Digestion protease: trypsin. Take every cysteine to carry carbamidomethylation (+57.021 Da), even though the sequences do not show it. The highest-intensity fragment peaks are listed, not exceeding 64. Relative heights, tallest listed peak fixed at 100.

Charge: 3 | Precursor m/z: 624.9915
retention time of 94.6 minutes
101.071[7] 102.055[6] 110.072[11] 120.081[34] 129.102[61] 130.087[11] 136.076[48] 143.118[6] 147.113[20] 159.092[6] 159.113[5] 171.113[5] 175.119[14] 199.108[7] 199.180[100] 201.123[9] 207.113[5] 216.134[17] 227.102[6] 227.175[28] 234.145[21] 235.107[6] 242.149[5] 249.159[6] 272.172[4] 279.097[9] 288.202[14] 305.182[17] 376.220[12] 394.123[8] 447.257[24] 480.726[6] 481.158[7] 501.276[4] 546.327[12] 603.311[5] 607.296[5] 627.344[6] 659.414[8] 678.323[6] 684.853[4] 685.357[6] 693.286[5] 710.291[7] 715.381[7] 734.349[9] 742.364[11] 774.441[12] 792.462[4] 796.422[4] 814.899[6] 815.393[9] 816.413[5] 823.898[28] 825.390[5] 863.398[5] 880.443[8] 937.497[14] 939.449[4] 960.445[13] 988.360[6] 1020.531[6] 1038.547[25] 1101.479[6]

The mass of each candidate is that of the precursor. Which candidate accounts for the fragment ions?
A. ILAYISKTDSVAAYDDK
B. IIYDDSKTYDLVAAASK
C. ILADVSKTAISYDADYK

Result: B, IIYDDSKTYDLVAAASK.

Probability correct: 0.99
Peak identities: 199.180 is a2+, 129.102 is y1-H2O+, 136.076 is imm(Y), 823.898 is y15++, 227.175 is b2+, 1038.547 is y10+, 447.257 is y5+, 234.145 is y2+, 147.113 is y1+, 216.134 is y2-H2O+, 305.182 is y3+, 937.497 is y9+, 376.220 is y4+, 774.441 is y8+, 546.327 is y6+, 742.364 is y14++, 130.087 is y1-NH3+, 815.393 is y15-NH3++, 279.097 is internal YD, 659.414 is y7+, 880.443 is y16++, 394.123 is internal YDD, 481.158 is internal YDDS, 627.344 is y12++, 1020.531 is y10-H2O+, 814.899 is y15-H2O++, 143.118 is internal VA-CO, 685.357 is y13++ 13C, 171.113 is internal VA, 242.149 is internal VAA, 684.853 is y13++